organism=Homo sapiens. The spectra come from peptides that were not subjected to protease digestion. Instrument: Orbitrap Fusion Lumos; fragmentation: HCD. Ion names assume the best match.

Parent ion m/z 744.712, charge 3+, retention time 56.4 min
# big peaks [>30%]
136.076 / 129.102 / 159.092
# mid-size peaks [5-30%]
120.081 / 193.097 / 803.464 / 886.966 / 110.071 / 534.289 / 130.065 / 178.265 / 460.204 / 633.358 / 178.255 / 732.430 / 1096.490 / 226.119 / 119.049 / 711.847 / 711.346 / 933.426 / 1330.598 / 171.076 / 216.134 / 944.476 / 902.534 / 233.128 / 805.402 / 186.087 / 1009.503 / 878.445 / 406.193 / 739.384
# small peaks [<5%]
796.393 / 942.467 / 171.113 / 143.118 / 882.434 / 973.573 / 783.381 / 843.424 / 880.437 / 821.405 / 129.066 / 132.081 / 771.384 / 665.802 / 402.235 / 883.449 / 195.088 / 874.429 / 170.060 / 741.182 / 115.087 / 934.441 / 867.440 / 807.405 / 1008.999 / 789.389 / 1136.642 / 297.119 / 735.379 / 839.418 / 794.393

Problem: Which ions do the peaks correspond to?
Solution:
* 406.193 = y4
* 534.289 = y5
* 633.358 = y6
* 732.430 = y7
* 803.464 = y8
* 402.235 = y8^2
* 902.534 = y9
* 973.573 = y10
* 1136.642 = y11
* 886.966 = y16^2
* 944.476 = y17^2
* 1008.999 = y18^2
* 216.134 = b2
* 460.204 = b4
* 933.426 = b8
* 1096.490 = b9
* 1330.598 = b11
* 665.802 = b11^2
* 195.088 = y4-NH3^2
* 878.445 = y16-NH3^2
* 143.118 = int(AV-CO)
* 171.113 = int(AV)
* 226.119 = int(PQ)
* 120.081 = Imm-F
* 136.076 = Imm-Y
* 1009.503 = y18^2 isotope

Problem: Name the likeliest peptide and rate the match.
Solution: SKEDPQTFYYAVAVVKKDSG
Confidence: firm
Alternatives: nothing close

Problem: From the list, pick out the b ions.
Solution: b2, b4, b8, b9 and b11.